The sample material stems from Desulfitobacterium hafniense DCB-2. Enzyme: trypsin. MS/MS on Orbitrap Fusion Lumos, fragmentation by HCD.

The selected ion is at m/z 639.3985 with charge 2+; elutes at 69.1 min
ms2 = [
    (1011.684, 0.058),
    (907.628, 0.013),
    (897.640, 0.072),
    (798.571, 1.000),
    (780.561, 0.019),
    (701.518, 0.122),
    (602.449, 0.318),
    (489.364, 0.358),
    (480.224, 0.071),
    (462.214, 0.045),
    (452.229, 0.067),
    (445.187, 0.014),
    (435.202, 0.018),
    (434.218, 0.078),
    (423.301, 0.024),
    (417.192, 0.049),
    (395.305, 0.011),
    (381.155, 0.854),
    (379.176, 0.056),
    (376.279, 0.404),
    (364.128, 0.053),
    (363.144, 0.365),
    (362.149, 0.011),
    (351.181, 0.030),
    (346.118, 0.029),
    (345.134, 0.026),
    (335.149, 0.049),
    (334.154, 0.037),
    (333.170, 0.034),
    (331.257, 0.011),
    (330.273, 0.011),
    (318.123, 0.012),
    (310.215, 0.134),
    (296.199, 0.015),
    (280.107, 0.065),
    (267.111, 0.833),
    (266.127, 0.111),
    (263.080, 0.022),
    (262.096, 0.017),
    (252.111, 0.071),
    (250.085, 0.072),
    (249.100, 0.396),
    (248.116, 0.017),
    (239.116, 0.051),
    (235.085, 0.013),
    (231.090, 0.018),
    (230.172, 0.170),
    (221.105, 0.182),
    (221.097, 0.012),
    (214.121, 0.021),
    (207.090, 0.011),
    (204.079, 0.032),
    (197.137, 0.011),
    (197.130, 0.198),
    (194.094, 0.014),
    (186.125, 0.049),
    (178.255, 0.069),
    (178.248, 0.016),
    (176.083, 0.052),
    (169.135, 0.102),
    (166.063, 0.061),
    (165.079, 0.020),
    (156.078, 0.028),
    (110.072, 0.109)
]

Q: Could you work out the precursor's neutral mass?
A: It comes to 1276.782 Da, via (m/z − 1.00728) × 2.

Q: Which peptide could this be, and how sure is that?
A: EHNVPVIIK[TMT6plex] (0.99)

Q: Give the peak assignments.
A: H immonium = 110.072; int VP-28 = 169.135; int NV-28 = 186.125; int VP = 197.130; int NV = 214.121; tag ion = 230.172; a2 = 239.116; b2-18 = 249.100; int HN = 252.111; b2 = 267.111; int VPV = 296.199; int PVI = 310.215; int HNV = 351.181; b3-18 = 363.144; b3-17 = 364.128; y1 = 376.279; b3 = 381.155; int PVII = 423.301; a4 = 452.229; b4-18 = 462.214; b4 = 480.224; y2 = 489.364; y3 = 602.449; y4 = 701.518; y5 = 798.571; y6 = 897.640; y7 = 1011.684

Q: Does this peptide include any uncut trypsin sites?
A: None were missed.

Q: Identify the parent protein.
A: CO dehydrogenase/acetyl-CoA synthase delta subunit, TIM barrel (Dhaf_2796, B8FXA1), residues 196 to 204.

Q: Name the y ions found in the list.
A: y1, y2, y3, y4, y5, y6 and y7.

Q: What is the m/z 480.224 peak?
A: At m/z 480.224: b4, corresponding to the first 4 residues (EHNV), charge 1+.